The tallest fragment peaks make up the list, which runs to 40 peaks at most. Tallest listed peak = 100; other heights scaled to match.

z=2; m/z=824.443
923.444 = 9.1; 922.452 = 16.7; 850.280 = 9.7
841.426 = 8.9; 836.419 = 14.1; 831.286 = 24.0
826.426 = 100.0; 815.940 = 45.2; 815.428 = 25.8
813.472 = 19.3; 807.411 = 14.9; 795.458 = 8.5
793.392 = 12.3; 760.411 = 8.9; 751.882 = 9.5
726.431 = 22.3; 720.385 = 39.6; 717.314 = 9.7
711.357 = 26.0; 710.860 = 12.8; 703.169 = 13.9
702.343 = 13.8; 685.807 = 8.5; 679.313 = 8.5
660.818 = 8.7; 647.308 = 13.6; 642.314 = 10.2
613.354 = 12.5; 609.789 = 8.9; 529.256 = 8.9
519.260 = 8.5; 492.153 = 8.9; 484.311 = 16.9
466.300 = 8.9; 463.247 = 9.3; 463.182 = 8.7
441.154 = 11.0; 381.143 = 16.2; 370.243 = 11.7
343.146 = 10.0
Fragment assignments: {"y4": 463.25, "y6 +KE": 720.39, "y8 +SN(deam)": 922.45, "y11++ +EEL": 647.31, "y12++ +K": 711.36, "b4": 484.31, "b5 +E": 613.35, "b6 +L": 726.43, "b7 +S": 813.47, "y12-H2O++": 702.34, "b4-H2O": 466.30, "b7-H2O": 795.46, "parent-H2O++": 815.43, "parent-NH3++": 815.94}
Candidate: LLKEELSN(deam)KESQTK - 0.98
PTMs: deamidation on N8
Bond coverage: 8 of 13
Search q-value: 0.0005
Protein: ATP synthase subunit b (atpF, A0ABY0LBT2)
Position in protein: 141-154
Measured neutral mass: 1646.871 Da
Stretches of unproven order: K9-E10, S11-K14

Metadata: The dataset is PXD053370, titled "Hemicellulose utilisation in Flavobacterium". Biological source: Flavobacterium sp. F52. Digested with trypsin. Instrument | Orbitrap Fusion.